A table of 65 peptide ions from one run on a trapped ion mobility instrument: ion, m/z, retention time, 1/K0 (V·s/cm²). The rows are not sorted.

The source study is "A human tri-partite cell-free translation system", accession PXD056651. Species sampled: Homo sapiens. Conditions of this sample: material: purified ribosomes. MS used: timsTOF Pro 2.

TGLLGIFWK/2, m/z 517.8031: 102.0 min, 1/K0 0.829
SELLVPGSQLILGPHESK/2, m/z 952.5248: 83.2 min, 1/K0 1.235
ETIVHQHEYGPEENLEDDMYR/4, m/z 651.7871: 52.5 min, 1/K0 0.923
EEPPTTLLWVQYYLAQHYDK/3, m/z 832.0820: 104.1 min, 1/K0 1.051
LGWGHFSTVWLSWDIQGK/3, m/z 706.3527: 104.0 min, 1/K0 0.857
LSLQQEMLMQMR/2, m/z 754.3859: 81.5 min, 1/K0 1.000
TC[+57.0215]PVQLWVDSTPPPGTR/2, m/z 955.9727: 77.8 min, 1/K0 1.115
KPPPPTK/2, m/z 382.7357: 5.5 min, 1/K0 0.711
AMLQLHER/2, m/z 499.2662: 27.8 min, 1/K0 0.858
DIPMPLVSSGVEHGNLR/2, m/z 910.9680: 76.3 min, 1/K0 1.171
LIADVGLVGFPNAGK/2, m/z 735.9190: 88.2 min, 1/K0 1.003
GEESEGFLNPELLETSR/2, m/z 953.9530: 85.0 min, 1/K0 1.109
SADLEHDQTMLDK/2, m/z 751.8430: 34.2 min, 1/K0 1.015
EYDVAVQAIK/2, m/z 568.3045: 51.7 min, 1/K0 0.872
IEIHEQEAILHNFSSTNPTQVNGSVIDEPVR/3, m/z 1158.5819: 78.0 min, 1/K0 1.139
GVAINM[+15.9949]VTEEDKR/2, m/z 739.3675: 28.9 min, 1/K0 1.023
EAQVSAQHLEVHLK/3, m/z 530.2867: 39.3 min, 1/K0 0.805
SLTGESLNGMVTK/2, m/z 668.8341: 49.9 min, 1/K0 0.950
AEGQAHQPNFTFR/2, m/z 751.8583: 38.1 min, 1/K0 1.001
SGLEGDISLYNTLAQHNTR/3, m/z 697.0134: 72.9 min, 1/K0 0.925
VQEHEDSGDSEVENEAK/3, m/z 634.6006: 13.9 min, 1/K0 0.889
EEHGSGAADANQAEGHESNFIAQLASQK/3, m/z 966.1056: 58.8 min, 1/K0 1.056
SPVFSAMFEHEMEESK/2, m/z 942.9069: 74.2 min, 1/K0 1.192
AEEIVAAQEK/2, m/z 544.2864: 22.5 min, 1/K0 0.870
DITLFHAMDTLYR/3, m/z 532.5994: 93.3 min, 1/K0 0.794
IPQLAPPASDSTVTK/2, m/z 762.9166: 56.8 min, 1/K0 1.011
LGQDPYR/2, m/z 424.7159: 18.7 min, 1/K0 0.749
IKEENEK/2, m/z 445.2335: 3.0 min, 1/K0 0.770
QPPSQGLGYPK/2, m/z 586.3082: 32.2 min, 1/K0 0.906
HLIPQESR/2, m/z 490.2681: 18.5 min, 1/K0 0.835
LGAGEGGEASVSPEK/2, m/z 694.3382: 25.9 min, 1/K0 0.943
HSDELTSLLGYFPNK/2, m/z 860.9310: 88.0 min, 1/K0 1.106
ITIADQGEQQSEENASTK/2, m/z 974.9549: 30.4 min, 1/K0 1.121
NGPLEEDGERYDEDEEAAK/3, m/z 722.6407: 33.8 min, 1/K0 0.918
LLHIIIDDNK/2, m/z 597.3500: 56.6 min, 1/K0 0.934
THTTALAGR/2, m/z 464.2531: 9.6 min, 1/K0 0.790
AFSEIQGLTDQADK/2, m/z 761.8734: 60.9 min, 1/K0 1.014
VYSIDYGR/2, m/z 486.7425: 39.1 min, 1/K0 0.862
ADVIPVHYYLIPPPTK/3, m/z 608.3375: 83.1 min, 1/K0 0.822
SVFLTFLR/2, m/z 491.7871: 91.0 min, 1/K0 0.835
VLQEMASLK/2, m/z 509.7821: 46.8 min, 1/K0 0.845
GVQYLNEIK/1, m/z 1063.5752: 50.2 min, 1/K0 1.279
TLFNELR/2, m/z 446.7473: 56.4 min, 1/K0 0.804
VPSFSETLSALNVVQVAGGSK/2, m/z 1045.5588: 103.3 min, 1/K0 1.184
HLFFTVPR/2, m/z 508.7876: 61.8 min, 1/K0 0.829
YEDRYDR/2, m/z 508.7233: 9.8 min, 1/K0 0.818
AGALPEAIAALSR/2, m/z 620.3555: 80.4 min, 1/K0 0.916
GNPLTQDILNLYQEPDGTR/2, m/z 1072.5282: 95.1 min, 1/K0 1.165
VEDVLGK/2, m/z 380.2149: 26.1 min, 1/K0 0.752
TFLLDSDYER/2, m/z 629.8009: 65.8 min, 1/K0 0.953
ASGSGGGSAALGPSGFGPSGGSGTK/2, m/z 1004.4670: 44.9 min, 1/K0 1.124
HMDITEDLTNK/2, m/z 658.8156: 41.9 min, 1/K0 0.940
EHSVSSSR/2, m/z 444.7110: 2.1 min, 1/K0 0.766
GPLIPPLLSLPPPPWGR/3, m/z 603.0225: 105.1 min, 1/K0 0.779
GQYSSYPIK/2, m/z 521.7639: 31.0 min, 1/K0 0.860
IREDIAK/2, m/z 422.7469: 12.6 min, 1/K0 0.804
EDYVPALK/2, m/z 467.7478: 48.9 min, 1/K0 0.860
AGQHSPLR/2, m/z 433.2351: 9.1 min, 1/K0 0.772
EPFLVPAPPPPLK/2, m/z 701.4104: 89.2 min, 1/K0 0.992
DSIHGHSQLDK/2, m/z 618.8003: 9.6 min, 1/K0 0.912
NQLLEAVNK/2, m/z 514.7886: 41.2 min, 1/K0 0.825
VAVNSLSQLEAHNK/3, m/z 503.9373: 44.2 min, 1/K0 0.778
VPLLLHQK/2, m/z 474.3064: 37.6 min, 1/K0 0.841
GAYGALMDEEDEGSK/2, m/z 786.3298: 45.2 min, 1/K0 1.009
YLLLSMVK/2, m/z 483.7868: 81.0 min, 1/K0 0.835